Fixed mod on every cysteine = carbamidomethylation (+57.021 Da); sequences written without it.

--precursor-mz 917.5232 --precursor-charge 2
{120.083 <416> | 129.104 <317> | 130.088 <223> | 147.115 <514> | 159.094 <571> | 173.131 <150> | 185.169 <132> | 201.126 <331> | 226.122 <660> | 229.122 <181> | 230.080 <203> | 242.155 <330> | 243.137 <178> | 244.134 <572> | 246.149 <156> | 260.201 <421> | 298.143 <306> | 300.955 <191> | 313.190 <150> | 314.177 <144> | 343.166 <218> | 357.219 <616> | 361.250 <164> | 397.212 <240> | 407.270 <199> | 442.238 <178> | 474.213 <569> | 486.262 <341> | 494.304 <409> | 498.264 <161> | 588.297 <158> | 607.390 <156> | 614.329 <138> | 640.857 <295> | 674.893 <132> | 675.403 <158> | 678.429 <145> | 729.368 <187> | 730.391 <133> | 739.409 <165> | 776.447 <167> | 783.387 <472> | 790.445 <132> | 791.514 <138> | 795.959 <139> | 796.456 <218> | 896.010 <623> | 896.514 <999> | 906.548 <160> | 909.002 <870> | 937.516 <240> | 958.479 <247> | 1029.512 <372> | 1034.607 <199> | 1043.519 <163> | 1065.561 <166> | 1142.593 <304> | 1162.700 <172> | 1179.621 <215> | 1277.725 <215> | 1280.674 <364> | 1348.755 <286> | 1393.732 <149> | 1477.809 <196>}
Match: (carb)-SLLEADKQDLALSFLK, probability 0.90
Modifications: carbamylation on the N-terminus | Elemental formula: C82H136N20O27 | Mass error: +23.7 ppm | Backbone bonds with an ion: 14 of 15 | Protein's organism: Brochothrix thermosphacta | Precursor neutral mass: 1833.032 Da | Residues whose order the peaks leave open: S1-L2
Peak identities:
909.00	precursor-17^2
226.12	b2-18
357.22	b3
244.13	b2
147.12	y1
260.20	y2
120.08	imm F
494.30	y4
486.26	b4
201.13	internal LS
129.10	y1-18
1348.76	y12
130.09	y1-17
796.46	y14^2 iso1
1277.73	y11
407.27	y3
1034.61	y9
1477.81	y13
229.12	internal DL
243.14	internal LE
1162.70	y10
739.41	y13^2
1043.52	b9
906.55	y8
607.39	y5
173.13	internal LS-28
678.43	y6
314.18	internal LEA
795.96	y14^2
614.33	b11^2
791.51	y7
674.89	y12^2

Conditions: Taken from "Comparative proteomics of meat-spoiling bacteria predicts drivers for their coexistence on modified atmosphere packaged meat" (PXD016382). Conditions of this sample: material: bacterial cells; medium: meat simulation medium; time: exponential growth phase. enzyme=trypsin. Instrument used: Q Exactive HF-X. Fragmentation used: HCD.